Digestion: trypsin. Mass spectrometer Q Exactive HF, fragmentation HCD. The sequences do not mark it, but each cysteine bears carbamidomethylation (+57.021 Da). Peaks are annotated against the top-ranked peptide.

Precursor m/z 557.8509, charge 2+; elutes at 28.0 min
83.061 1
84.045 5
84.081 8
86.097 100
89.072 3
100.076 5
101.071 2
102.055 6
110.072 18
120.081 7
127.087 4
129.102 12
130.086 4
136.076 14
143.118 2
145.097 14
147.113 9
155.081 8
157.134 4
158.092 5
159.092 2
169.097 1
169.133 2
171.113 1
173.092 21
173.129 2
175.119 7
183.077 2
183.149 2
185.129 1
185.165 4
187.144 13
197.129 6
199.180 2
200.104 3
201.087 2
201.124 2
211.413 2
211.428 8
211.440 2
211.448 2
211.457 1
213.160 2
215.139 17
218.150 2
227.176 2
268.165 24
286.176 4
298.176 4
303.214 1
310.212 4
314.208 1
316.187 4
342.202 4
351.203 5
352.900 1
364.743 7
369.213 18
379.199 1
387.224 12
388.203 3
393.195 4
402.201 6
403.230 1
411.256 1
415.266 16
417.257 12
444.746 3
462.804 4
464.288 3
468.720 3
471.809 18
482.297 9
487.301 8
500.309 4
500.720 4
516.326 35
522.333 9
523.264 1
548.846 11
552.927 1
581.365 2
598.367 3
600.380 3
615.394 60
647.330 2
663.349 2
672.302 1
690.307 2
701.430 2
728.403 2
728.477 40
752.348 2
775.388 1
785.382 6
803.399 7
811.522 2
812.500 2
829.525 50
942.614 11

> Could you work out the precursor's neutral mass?
The neutral mass is 1113.687 Da, from (m/z − 1.00728) × 2.

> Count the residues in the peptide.
Its length is 10 residues.

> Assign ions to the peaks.
84.08 immonium K-NH3, 86.10 immonium L/I, 129.10 y1-H2O+, 130.09 y1-NH3+, 145.10 a2+, 147.11 y1+, 155.08 b2-H2O+, 173.09 b2+, 185.17 LV-CO internal, 187.14 TL-CO internal, 197.13 TL-H2O internal, 213.16 LV internal, 215.14 TL internal, 268.17 b3-H2O+, 286.18 b3+, 298.18 TLT-H2O internal, 303.21 y2+, 314.21 TLV internal, 316.19 TLT internal, 364.74 y6++, 369.21 b4-H2O+, 387.22 b4+, 415.27 y7++, 417.26 y3+, 462.80 y8-H2O++, 471.81 y8++, 482.30 b5-H2O+, 500.31 b5+, 516.33 y4+, 522.33 y9++, 548.85 parent-H2O++, 581.37 b6-H2O+, 598.37 y5-NH3+, 615.39 y5+, 728.48 y6+, 811.52 y7-H2O+, 829.53 y7+, 942.61 y8+

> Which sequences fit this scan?
ATLTLVVNRK (prob. 99%)

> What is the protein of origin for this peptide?
Aconitate hydratase A (acnM, Q937N8), residues 818 to 827; it is shared, with other genes numbering 2.

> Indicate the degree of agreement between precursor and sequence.
Theory gives m/z 557.8508; the error is then +0.2 ppm.

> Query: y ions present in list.
y1, y2, y3, y4, y5, y6, y7, y8 and y9.